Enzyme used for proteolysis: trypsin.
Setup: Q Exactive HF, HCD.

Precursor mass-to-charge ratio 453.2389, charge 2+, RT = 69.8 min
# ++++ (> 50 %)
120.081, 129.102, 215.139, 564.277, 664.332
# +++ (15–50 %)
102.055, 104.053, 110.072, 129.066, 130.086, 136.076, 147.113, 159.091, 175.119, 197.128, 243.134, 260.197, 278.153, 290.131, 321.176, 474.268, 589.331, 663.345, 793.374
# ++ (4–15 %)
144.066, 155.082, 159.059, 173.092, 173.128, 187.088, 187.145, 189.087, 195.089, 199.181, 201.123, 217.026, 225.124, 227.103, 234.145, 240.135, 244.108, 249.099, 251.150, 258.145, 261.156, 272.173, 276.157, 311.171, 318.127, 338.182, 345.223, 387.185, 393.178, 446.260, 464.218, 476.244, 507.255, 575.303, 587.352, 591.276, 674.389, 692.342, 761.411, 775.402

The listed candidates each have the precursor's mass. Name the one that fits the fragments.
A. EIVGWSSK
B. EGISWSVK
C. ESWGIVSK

A
The counts of b and y ions that match are 7 for A, 2 for B and 2 for C.

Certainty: very high
Fragment assignments: 147.113 [y(1)] | 234.145 [y(2)] | 321.176 [y(3)] | 507.255 [y(4)] | 564.277 [y(5)] | 663.345 [y(6)] | 243.134 [b(2)] | 129.102 [y(1)-H2O] | 130.086 [y(1)-NH3] | 225.124 [b(2)-H2O] | 102.055 [a(1)] | 215.139 [a(2)] | 159.091 [Imm-W]